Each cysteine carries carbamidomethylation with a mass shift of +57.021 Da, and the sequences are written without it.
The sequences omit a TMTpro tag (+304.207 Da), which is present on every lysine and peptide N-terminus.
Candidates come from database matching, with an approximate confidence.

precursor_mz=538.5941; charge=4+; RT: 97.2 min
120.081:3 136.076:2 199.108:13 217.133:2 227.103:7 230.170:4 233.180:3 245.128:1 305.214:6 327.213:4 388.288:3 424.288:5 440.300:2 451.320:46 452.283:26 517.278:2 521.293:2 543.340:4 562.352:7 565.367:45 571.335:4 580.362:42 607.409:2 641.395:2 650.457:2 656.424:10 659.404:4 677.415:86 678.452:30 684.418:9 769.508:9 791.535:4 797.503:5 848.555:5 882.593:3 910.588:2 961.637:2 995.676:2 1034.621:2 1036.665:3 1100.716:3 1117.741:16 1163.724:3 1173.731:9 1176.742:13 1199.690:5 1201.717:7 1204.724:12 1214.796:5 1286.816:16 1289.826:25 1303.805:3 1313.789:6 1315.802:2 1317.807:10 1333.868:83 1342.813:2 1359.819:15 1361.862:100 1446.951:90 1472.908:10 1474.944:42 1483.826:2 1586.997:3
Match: FLLLGLRPFIPEK, very high
Modified residues: only the fixed ones; Error: -0.2 ppm; Explained intensity: 77%; Backbone bonds with an ion: 12 of 12; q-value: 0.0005; Source protein: CCM2 scaffold protein (Ccm2, A0A8I5ZT10); Position in protein: 393-405; Species: Rattus norvegicus; Neutral mass: 2150.347 Da; Order not shown by the fragments: none
Ions assigned: 120.081 -> imm(F); 199.108 -> PE-CO internal; 217.133 -> PF-CO internal; 227.103 -> PE internal; 245.128 -> PF internal; 305.214 -> tag ion; 327.213 -> GLR internal; 424.288 -> a1; 440.300 -> LGLR internal; 451.320 -> y1; 452.283 -> b1; 562.352 -> y2-H2O; 565.367 -> b2; 580.362 -> y2; 650.457 -> a3; 659.404 -> y3-H2O; 677.415 -> y3; 678.452 -> b3; 791.535 -> b4; 848.555 -> b5; 961.637 -> b6; 1034.621 -> y6; 1100.716 -> b7-NH3; 1117.741 -> b7; 1214.796 -> b8; 1303.805 -> y8; 1333.868 -> a9; 1342.813 -> y9-H2O; 1361.862 -> b9; 1446.951 -> a10; 1474.944 -> b10; 1586.997 -> y11

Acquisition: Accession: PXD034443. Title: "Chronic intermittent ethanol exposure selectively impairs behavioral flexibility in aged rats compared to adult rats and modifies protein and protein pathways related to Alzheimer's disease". Sampled organism(s): Rattus norvegicus. Recorded for this sample: material: hippocampus; time: aged (70 weeks old at start); tmt mix: ethanol gavage and water gavage rats; fraction: 5. Digestion was done with trypsin. Analysis was carried out on Q Exactive HF.